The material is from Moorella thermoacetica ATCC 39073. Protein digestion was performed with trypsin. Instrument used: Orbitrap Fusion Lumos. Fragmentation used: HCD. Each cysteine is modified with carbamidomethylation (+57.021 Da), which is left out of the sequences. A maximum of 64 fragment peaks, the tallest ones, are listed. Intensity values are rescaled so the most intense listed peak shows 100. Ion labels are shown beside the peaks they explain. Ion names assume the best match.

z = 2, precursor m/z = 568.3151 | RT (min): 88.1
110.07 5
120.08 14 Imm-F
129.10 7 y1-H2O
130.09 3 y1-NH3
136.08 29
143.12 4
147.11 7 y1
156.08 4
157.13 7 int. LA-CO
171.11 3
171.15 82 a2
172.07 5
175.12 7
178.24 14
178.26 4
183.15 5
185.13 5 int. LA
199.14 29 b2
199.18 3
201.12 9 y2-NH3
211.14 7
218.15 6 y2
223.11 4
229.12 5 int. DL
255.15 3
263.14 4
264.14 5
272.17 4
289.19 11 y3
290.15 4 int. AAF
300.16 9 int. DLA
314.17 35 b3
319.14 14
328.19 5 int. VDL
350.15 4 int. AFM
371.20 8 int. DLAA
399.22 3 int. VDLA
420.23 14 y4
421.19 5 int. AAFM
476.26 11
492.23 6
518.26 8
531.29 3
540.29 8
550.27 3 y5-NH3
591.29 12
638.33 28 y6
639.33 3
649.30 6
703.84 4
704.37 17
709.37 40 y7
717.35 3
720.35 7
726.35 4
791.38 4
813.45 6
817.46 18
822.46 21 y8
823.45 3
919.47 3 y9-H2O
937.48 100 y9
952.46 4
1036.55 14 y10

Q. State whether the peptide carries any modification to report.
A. Negative.

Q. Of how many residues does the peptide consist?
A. Residues: 11.

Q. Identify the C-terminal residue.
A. The residue is lysine (K).

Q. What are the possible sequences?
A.
- VVDLAAFMAAK: very high, 99%

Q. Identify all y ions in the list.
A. y1, y2, y3, y4, y6, y7, y8, y9 and y10.